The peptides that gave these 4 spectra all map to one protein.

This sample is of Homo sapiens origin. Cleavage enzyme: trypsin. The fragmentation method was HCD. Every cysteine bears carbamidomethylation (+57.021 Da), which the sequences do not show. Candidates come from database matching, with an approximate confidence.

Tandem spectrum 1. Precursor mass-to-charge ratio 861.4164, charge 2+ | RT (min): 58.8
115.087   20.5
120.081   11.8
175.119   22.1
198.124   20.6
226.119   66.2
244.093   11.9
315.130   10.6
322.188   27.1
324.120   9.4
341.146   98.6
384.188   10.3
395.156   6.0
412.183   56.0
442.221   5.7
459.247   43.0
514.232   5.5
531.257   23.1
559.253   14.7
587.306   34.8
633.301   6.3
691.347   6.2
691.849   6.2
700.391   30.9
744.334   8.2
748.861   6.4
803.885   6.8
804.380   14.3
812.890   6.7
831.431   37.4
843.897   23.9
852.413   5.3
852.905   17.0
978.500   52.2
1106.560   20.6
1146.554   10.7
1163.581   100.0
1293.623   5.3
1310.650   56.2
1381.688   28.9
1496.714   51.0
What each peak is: 175.119 -> y1, 322.188 -> y2, 459.247 -> y3, 587.306 -> y4, 700.391 -> y5, 831.431 -> y6, 978.500 -> y7, 1106.560 -> y8, 1163.581 -> y9, 1310.650 -> y10, 1381.688 -> y11, 691.347 -> y11 2+, 1496.714 -> y12, 748.861 -> y12 2+, 812.890 -> y13 2+, 226.119 -> b2, 341.146 -> b3, 412.183 -> b4, 559.253 -> b5, 744.334 -> b7, 442.221 -> y3-NH3, 1146.554 -> y9-NH3, 1293.623 -> y10-NH3, 803.885 -> y13-H2O 2+, 804.380 -> y13-NH3 2+, 324.120 -> b3-NH3, 395.156 -> b4-NH3, 198.124 -> a2, 384.188 -> a4, 531.257 -> a5, 852.413 -> prec-H2O 2+, 852.905 -> prec-NH3 2+, 244.093 -> QD internal, 315.130 -> QDA internal, 120.081 -> imm. F, 691.849 -> y11 2+ M+1
Top hit: PQDAFGQFMLQHFR (99%)

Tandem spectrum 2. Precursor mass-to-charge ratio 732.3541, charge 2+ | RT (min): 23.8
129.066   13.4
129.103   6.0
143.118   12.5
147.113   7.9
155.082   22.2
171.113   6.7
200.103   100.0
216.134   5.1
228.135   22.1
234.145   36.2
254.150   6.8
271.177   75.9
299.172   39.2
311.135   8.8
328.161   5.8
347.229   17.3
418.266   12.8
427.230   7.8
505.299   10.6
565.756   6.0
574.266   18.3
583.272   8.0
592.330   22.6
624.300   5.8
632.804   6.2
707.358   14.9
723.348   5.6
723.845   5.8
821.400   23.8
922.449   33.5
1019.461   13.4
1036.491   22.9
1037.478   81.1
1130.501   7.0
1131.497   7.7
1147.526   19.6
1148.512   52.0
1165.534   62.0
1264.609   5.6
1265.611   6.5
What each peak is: 147.113 -> y1, 234.145 -> y2, 347.229 -> y3, 418.266 -> y4, 505.299 -> y5, 592.330 -> y6, 707.358 -> y7, 821.400 -> y8, 922.449 -> y9, 1037.478 -> y10, 1165.534 -> y11, 583.272 -> y11 2+, 1264.609 -> y12, 632.804 -> y12 2+, 129.066 -> b2, 200.103 -> b3, 299.172 -> b4, 427.230 -> b5, 129.103 -> y1-H2O, 216.134 -> y2-H2O, 1019.461 -> y10-H2O, 1147.526 -> y11-H2O, 1148.512 -> y11-NH3, 574.266 -> y11-H2O 2+, 271.177 -> a4, 723.348 -> prec-H2O 2+, 723.845 -> prec-NH3 2+, 143.118 -> AV-CO internal, 171.113 -> AV internal, 228.135 -> VQ internal, 1265.611 -> y12 M+1
Top hit: AGAVQN[Deamidated]TNDSSALSK (95%)

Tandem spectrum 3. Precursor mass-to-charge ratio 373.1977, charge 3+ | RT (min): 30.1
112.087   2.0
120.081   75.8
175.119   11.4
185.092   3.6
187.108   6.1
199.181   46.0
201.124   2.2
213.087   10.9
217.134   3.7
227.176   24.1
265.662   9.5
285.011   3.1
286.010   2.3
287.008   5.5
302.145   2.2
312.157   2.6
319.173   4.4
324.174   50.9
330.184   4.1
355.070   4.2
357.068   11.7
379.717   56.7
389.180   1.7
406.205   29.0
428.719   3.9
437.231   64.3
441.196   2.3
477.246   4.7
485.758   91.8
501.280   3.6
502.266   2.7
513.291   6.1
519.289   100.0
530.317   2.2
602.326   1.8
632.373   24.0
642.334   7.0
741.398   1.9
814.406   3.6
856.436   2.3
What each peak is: 175.119 -> y1, 530.317 -> y4, 265.662 -> y4 2+, 330.184 -> y5 2+, 379.717 -> y6 2+, 437.231 -> y7 2+, 485.758 -> y8 2+, 324.174 -> y8 3+, 513.291 -> y4-NH3, 642.334 -> y5-NH3, 741.398 -> y6-NH3, 856.436 -> y7-NH3, 428.719 -> y7-NH3 2+, 477.246 -> y8-NH3 2+, 217.134 -> a2, 185.092 -> PD-CO internal, 213.087 -> PD internal, 312.157 -> PDV internal, 441.196 -> PDVE internal, 112.087 -> imm. R-NH3, 120.081 -> imm. F
Top hit: FPDVEAQRR (99%)

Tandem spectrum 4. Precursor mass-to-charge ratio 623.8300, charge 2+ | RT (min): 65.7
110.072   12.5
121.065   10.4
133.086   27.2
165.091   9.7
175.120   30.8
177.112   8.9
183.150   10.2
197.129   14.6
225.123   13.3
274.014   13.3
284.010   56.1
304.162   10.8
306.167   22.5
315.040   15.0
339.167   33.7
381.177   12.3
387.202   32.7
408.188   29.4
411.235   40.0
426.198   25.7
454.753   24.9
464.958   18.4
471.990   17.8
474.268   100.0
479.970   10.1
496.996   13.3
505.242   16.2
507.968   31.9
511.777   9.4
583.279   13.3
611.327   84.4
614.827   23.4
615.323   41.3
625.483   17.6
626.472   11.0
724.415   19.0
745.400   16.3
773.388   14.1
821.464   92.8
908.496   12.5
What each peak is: 175.120 -> y1, 304.162 -> y2, 474.268 -> y4, 611.327 -> y5, 306.167 -> y5 2+, 724.415 -> y6, 821.464 -> y7, 411.235 -> y7 2+, 908.496 -> y8, 454.753 -> y8 2+, 511.777 -> y9 2+, 225.123 -> b2, 339.167 -> b3, 426.198 -> b4, 773.388 -> b7, 387.202 -> b7 2+, 408.188 -> b4-H2O, 505.242 -> b5-H2O, 197.129 -> a2, 745.400 -> a7, 614.827 -> prec-H2O 2+, 615.323 -> prec-NH3 2+, 110.072 -> imm. H
Top hit: [Gln->pyro-Glu]-QLNSPLHGLER (99%)

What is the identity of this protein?
tRNA wybutosine-synthesizing protein 4 (LCMT2, O60294).

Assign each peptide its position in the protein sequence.
AGAVQNTNDSSALSK (10-24), PQDAFGQFMLQHFR (223-236), QLNSPLHGLER (237-247), FPDVEAQRR (248-256).

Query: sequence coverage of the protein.
A total of 49 of 686 residues (7%).